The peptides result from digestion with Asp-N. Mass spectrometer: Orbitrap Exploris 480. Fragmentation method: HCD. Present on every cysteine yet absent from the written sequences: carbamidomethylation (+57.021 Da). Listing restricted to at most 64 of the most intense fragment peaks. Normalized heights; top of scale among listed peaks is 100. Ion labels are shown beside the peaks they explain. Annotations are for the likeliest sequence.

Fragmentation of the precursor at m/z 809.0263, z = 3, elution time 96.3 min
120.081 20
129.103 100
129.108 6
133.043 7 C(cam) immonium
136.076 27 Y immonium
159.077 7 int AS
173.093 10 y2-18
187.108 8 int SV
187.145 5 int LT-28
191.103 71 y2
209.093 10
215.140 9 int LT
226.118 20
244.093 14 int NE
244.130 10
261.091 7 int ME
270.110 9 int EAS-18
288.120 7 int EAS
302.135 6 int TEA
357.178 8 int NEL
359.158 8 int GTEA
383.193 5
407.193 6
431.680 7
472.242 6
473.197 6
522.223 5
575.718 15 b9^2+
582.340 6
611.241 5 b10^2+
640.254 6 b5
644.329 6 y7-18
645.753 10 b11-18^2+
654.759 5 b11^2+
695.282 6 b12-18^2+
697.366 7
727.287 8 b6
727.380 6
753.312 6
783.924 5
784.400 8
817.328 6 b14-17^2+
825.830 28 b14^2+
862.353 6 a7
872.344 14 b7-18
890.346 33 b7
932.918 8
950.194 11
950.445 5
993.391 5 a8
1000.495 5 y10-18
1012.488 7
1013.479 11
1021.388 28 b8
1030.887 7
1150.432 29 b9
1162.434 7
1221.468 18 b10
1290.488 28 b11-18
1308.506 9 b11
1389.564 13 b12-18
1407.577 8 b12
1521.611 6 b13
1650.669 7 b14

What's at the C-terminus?
Alanine, A.

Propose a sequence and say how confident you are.
DNLHCSYMEASVNELGTEALTA (near certain)

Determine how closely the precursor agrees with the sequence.
The error is -0.1 ppm, given a calculated m/z of 809.0264.